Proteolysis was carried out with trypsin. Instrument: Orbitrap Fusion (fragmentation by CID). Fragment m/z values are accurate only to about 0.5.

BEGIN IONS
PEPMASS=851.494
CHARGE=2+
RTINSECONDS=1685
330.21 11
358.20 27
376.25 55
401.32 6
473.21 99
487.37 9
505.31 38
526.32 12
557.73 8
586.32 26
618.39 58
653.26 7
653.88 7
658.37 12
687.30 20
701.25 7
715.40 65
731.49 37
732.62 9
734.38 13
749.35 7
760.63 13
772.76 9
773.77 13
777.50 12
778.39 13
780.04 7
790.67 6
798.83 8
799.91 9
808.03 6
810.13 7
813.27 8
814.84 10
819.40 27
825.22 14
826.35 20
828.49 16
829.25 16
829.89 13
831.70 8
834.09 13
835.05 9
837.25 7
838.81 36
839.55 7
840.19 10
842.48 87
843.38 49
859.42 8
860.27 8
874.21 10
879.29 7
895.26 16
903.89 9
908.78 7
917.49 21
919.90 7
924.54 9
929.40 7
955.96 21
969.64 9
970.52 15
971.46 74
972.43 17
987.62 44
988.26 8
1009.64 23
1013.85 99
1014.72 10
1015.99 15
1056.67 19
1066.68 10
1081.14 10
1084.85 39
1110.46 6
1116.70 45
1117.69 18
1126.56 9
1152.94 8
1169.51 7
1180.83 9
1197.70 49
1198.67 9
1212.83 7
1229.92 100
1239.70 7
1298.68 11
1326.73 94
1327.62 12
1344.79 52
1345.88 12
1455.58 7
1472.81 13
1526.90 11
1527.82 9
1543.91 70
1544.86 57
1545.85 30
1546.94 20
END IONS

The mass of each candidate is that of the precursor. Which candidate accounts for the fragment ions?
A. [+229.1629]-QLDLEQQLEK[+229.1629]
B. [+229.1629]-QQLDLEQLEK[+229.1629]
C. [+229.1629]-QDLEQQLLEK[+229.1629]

Option C, [+229.1629]-QDLEQQLLEK[+229.1629].

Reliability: 99%
Peak assignments: {"376.25": "y1", "505.31": "y2", "618.39": "y3", "731.49": "y4", "859.42": "y5", "987.62": "y6", "1116.70": "y7", "1229.92": "y8", "1344.79": "y9", "358.20": "b1", "473.21": "b2", "586.32": "b3", "715.40": "b4", "971.46": "b6", "1197.70": "b8", "1326.73": "b9", "969.64": "y6-18", "1212.83": "y8-17", "826.35": "b5-17", "330.21": "a1", "687.30": "a4", "1298.68": "a9", "842.48": "p-18^2", "732.62": "y4 iso1", "972.43": "b6 iso1", "1117.69": "y7 iso1", "1198.67": "b8 iso1", "1327.62": "b9 iso1", "1345.88": "y9 iso1"}